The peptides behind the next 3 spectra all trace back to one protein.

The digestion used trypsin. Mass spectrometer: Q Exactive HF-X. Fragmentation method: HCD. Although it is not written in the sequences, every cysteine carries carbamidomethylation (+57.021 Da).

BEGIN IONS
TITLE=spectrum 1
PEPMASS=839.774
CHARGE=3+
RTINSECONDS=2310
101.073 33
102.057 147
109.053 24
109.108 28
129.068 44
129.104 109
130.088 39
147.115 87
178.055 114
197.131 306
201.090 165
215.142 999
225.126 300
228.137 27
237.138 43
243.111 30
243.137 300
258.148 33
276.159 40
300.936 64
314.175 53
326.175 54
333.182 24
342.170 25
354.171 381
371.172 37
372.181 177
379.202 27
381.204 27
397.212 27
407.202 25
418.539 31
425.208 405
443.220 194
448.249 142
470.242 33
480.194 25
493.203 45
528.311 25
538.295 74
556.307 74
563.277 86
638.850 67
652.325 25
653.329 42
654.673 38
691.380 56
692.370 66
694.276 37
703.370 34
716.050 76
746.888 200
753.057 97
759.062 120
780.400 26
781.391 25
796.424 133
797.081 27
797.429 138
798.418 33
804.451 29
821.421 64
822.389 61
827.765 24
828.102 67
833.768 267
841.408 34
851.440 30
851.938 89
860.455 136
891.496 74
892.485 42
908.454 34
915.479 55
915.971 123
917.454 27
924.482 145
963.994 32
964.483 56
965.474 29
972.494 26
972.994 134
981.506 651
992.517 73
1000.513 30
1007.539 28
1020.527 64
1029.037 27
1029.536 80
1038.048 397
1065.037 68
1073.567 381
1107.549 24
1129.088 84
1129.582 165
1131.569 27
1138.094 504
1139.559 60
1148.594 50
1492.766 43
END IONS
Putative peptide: EIEALNQQVSEKQESLKDTAEK (near certain, 99%)
Fragment assignments: 147.115 y1 | 276.159 y2 | 448.249 y4 | 563.277 y5 | 804.451 y7 | 891.496 y8 | 1020.527 y9 | 1148.594 y10 | 638.850 y11++ | 703.370 y12++ | 1492.766 y13 | 746.888 y13++ | 796.424 y14++ | 860.455 y15++ | 924.482 y16++ | 981.506 y17++ | 1038.048 y18++ | 1073.567 y19++ | 716.050 y19+++ | 1138.094 y20++ | 759.062 y20+++ | 243.137 b2 | 372.181 b3 | 443.220 b4 | 556.307 b5 | 798.418 b7 | 129.104 y1-H2O | 130.088 y1-NH3 | 258.148 y2-H2O | 1131.569 y10-NH3 | 851.440 y15-H2O++ | 851.938 y15-NH3++ | 915.479 y16-H2O++ | 915.971 y16-NH3++ | 972.494 y17-H2O++ | 972.994 y17-NH3++ | 1029.037 y18-H2O++ | 1029.536 y18-NH3++ | 1129.088 y20-H2O++ | 1129.582 y20-NH3++ | 225.126 b2-H2O | 354.171 b3-H2O | 425.208 b4-H2O | 538.295 b5-H2O | 653.329 b6-NH3 | 780.400 b7-H2O | 781.391 b7-NH3 | 908.454 b8-H2O | 1007.539 b9-H2O | 102.057 a1 | 215.142 a2 | 528.311 a5 | 833.768 precursor-H2O+++ | 201.090 internal-EA | 228.137 internal-LN | 243.111 internal-NQ | 314.175 internal-IEA | 371.172 internal-NQQ | 470.242 internal-NQQV | 101.073 imm. Q

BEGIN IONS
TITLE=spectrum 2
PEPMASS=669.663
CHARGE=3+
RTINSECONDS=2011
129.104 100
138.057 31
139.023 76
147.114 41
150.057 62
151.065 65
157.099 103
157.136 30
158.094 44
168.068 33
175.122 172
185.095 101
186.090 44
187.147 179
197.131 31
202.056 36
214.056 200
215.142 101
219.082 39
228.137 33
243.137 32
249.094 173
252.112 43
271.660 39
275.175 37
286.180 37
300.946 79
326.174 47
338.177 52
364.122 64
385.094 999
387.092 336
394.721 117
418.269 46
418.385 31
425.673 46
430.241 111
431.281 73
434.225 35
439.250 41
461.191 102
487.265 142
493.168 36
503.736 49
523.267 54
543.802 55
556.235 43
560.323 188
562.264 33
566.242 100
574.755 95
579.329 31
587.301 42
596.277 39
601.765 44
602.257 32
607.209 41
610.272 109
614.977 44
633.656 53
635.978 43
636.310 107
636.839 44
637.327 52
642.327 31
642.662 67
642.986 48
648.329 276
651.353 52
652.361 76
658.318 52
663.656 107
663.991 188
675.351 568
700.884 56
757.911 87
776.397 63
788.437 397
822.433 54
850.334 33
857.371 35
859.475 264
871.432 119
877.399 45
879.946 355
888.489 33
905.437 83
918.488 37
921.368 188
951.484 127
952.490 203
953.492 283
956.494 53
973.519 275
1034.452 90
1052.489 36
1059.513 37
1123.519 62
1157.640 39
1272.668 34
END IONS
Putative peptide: TM(+15.99)DENKDALNALDEQKR (near certain, 99%)
Fragment assignments: 175.122 y1 | 431.281 y3 | 560.323 y4 | 675.351 y5 | 338.177 y5++ | 788.437 y6 | 394.721 y6++ | 859.475 y7 | 430.241 y7++ | 973.519 y8 | 487.265 y8++ | 543.802 y9++ | 1157.640 y10 | 579.329 y10++ | 1272.668 y11 | 636.839 y11++ | 700.884 y12++ | 757.911 y13++ | 822.433 y14++ | 879.946 y15++ | 635.978 y16+++ | 249.094 b2 | 364.122 b3 | 493.168 b4 | 607.209 b5 | 850.334 b7 | 425.673 b7++ | 921.368 b8 | 461.191 b8++ | 1034.452 b9 | 574.755 b10++ | 610.272 b11++ | 158.094 y1-NH3 | 271.660 y4-H2O++ | 658.318 y5-NH3 | 956.494 y8-NH3 | 871.432 y15-NH3++ | 185.095 b2-CH4SO | 857.371 b8-CH4SO | 566.242 b10-NH3++ | 601.765 b11-NH3++ | 648.329 precursor-CH4SO+++ | 663.656 precursor-H2O+++ | 663.991 precursor-NH3+++ | 186.090 internal-NA | 228.137 internal-LN

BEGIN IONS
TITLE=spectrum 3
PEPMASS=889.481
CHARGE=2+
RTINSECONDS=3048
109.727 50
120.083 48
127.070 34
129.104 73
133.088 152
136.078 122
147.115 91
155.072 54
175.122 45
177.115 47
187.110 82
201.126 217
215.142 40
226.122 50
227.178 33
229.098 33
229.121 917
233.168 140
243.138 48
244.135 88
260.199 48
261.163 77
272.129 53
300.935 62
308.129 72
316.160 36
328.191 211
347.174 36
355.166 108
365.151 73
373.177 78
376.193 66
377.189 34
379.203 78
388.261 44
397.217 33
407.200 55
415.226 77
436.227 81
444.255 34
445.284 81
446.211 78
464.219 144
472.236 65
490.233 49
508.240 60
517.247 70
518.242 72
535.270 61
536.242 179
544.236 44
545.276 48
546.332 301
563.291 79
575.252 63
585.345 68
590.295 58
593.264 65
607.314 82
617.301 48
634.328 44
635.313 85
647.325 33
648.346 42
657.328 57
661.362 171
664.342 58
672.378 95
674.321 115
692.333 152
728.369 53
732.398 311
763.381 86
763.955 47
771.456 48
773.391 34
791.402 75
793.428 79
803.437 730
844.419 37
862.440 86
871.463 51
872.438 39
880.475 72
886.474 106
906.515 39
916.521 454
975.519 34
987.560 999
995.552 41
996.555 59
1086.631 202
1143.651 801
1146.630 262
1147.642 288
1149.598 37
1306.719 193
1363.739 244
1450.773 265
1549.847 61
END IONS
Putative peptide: VEVSGYGVAIAADTGGAIK (near certain, 99%)
Fragment assignments: 147.115 y1 | 260.199 y2 | 388.261 y4 | 445.284 y5 | 546.332 y6 | 661.362 y7 | 732.398 y8 | 803.437 y9 | 916.521 y10 | 987.560 y11 | 1086.631 y12 | 1143.651 y13 | 1306.719 y14 | 1363.739 y15 | 1450.773 y16 | 1549.847 y17 | 229.121 b2 | 328.191 b3 | 415.226 b4 | 635.313 b6 | 692.333 b7 | 791.402 b8 | 862.440 b9 | 975.519 b10 | 129.104 y1-H2O | 397.217 b4-H2O | 617.301 b6-H2O | 674.321 b7-H2O | 773.391 b8-H2O | 201.126 a2 | 607.314 a6 | 664.342 a7 | 880.475 precursor-H2O++ | 187.110 internal-VS | 308.129 internal-SGY | 365.151 internal-SGYG | 373.177 internal-EVSG | 377.189 internal-GYGV | 407.200 internal-VSGY | 136.078 imm. Y

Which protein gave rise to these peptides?
3D domain-containing protein (RAK27_02780, A0AAW9JVB1, Carnobacterium maltaromaticum).

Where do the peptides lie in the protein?
EIEALNQQVSEKQESLKDTAEK (63-84), TMDENKDALNALDEQKR (194-210), VEVSGYGVAIAADTGGAIK (318-336).

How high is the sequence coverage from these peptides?
That is 58 of 364 residues, so 16%.